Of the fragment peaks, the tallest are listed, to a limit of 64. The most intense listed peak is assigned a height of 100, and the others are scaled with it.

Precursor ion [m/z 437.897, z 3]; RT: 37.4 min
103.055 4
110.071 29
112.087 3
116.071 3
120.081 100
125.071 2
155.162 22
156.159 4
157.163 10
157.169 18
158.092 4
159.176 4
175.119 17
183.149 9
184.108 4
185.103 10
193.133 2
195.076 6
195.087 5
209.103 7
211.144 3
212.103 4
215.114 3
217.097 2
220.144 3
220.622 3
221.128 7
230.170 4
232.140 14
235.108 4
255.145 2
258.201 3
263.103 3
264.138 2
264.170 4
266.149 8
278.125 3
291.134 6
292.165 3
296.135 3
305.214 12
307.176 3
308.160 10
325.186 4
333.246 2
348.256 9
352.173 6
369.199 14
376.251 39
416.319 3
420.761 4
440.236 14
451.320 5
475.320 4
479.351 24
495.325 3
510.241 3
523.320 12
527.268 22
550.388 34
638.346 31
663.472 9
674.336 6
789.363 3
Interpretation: [TMTpro]-AFDFSAHGR (confidence 99%)
Calculated monoisotopic mass: 1310.6692 Da; Explained intensity: 61%; Cleavages seen: 8 of 8; From protein: tRNA pseudouridine(38/39) synthase (PUS3, Q9BZE2); Position in protein: 54-62; Species: Homo sapiens; Neutral mass: 1310.669 Da
Interpreted peaks: 110.071: Imm-H; 112.087: Imm-R-NH3; 120.081: Imm-F; 158.092: y(1)-NH3; 175.119: y(1); 185.103: y(3)^2; 195.087: internal-HG; 209.103: internal-AH; 215.114: y(2)-NH3; 217.097: internal-FS-H2O; 220.622: y(4)^2; 232.140: y(2); 235.108: internal-FS; 263.103: internal-FD; 264.138: y(5)^2; 278.125: internal-SAH-H2O; 296.135: internal-SAH; 305.214: cleaved tag; 348.256: a(1); 352.173: y(3)-NH3; 369.199: y(3); 376.251: b(1); 440.236: y(4); 495.325: a(2); 510.241: y(5)-NH3; 523.320: b(2); 527.268: y(5); 638.346: b(3); 674.336: y(6); 789.363: y(7)

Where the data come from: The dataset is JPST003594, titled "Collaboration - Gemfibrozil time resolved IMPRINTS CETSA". The sample derives from Homo sapiens. Recorded for this sample: strain: PC3; fraction: 12. Protease for the digest: trypsin. Recorded with HCD fragmentation (instrument: Q Exactive).